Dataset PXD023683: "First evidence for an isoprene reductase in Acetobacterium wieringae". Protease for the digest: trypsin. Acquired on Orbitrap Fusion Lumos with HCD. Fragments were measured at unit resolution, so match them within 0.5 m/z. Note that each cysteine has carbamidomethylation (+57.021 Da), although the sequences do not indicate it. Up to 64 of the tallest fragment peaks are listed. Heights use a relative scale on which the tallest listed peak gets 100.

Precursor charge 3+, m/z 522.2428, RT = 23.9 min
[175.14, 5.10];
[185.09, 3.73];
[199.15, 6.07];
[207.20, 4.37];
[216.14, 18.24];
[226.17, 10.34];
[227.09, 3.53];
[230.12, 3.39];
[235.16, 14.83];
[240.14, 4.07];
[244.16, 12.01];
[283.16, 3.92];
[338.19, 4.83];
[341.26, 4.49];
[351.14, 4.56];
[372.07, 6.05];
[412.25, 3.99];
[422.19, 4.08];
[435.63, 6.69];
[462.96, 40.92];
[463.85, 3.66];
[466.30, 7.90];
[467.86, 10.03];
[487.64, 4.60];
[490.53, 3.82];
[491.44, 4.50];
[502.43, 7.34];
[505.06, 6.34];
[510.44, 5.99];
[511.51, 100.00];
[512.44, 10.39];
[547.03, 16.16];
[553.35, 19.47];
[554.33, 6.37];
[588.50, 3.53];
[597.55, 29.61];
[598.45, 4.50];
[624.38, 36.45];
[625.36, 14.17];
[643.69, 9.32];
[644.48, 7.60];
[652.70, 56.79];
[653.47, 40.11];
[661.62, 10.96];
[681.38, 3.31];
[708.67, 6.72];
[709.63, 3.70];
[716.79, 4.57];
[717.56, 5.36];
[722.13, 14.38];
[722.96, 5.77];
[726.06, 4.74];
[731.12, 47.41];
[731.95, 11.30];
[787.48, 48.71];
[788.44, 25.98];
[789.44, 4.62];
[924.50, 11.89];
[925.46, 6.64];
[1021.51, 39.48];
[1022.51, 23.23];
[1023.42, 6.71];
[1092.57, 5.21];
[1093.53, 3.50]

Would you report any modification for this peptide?
Modifications to report: none.

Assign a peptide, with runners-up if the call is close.
- NEQTAPHYASGYAR (confident, 99%)

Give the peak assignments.
y1 175.14, y4 466.30, y5 553.35, y6 624.38, y7 787.48, y8 924.50, y8^2+ 462.96, y9 1021.51, y9^2+ 511.51, y10 1092.57, y10^2+ 547.03, y11^2+ 597.55, y12^2+ 661.62, y13^2+ 726.06, b2 244.16, b2-H2O 226.17, a2 216.14, y5 13C 554.33, y6 13C 625.36, y7 13C 788.44, y8 13C 925.46, y9 13C 1022.51, y10 13C 1093.53

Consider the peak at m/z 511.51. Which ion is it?
m/z 511.51 represents y9^2+, namely the last 9 residues (PHYASGYAR), charge 2+.

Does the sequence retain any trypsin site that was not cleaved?
Missed sites: 0.